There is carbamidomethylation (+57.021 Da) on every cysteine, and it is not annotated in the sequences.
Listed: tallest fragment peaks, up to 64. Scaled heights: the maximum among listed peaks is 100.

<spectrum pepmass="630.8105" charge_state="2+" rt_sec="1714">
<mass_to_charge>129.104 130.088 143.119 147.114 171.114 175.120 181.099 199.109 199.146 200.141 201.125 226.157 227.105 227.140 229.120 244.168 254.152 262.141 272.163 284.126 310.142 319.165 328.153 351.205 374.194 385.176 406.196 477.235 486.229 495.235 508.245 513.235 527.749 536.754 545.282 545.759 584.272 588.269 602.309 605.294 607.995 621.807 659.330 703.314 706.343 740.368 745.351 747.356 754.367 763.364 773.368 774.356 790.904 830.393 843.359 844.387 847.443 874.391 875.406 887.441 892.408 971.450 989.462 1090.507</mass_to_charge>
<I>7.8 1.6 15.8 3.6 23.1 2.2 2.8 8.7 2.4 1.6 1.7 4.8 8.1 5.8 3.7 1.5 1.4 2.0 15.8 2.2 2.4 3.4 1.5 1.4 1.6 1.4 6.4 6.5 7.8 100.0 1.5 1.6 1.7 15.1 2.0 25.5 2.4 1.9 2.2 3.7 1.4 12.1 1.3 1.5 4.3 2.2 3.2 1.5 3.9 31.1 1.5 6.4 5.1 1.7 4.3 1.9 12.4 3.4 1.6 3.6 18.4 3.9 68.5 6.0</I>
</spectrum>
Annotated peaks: 129.104 [y1-H2O]; 130.088 [y1-NH3]; 143.119 [a2]; 147.114 [y1]; 171.114 [b2]; 181.099 [internal-TP-H2O]; 199.109 [internal-TP]; 227.105 [internal-PE]; 244.168 [a3]; 254.152 [b3-H2O]; 262.141 [y2]; 272.163 [b3]; 284.126 [internal-PEG]; 310.142 [internal-TPE-H2O]; 319.165 [y3]; 328.153 [internal-TPE]; 351.205 [b4-H2O]; 385.176 [internal-TPEG]; 406.196 [y4]; 477.235 [y5]; 486.229 [y10-H2O 2+]; 495.235 [y10 2+]; 513.235 [internal-PEGTQ]; 536.754 [y11-H2O 2+]; 545.759 [y11 2+]; 584.272 [internal-PEGTQA]; 588.269 [y6-NH3]; 605.294 [y6]; 621.807 [prec-H2O 2+]; 706.343 [y7]; 745.351 [y8-H2O]; 763.364 [y8]; 874.391 [y9-H2O]; 892.408 [y9]; 971.450 [y10-H2O]; 989.462 [y10]; 1090.507 [y11]
Likeliest peptide: GLTPEGTQASGDK
ID confidence: 99%
Mods: none
Chemical formula: C51H85N15O22
Mass error: +5.6 ppm
Explained intensity: 84%
From protein: Astacin-like metalloendopeptidase (ASTL, Q6HA08)
Taxon: Homo sapiens

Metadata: The sample material stems from Homo sapiens. Fragmentation was done with HCD.